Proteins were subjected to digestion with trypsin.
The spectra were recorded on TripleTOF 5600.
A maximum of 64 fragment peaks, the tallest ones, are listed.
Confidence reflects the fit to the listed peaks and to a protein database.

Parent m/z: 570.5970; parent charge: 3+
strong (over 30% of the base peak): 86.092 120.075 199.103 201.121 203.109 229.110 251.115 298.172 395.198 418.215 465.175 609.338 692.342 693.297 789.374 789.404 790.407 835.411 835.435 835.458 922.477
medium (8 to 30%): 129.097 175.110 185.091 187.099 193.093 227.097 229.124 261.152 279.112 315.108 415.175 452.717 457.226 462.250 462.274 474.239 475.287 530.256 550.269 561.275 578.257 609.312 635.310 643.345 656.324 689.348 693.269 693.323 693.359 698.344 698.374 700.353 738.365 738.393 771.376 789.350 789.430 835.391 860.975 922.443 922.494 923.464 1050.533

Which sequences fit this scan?
FMADIDLDPGC[Carbamidomethyl]TLNK
Match probability: 99%

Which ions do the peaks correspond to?
* 261.15 = y2
* 475.29 = y4
* 635.31 = y5
* 692.34 = y6
* 789.40 = y7
* 395.20 = y7 2+
* 452.72 = y8 2+
* 279.11 = b2
* 465.18 = b4
* 578.26 = b5
* 693.30 = b6
* 771.38 = y7-H2O
* 550.27 = a5
* 457.23 = int(DIDL)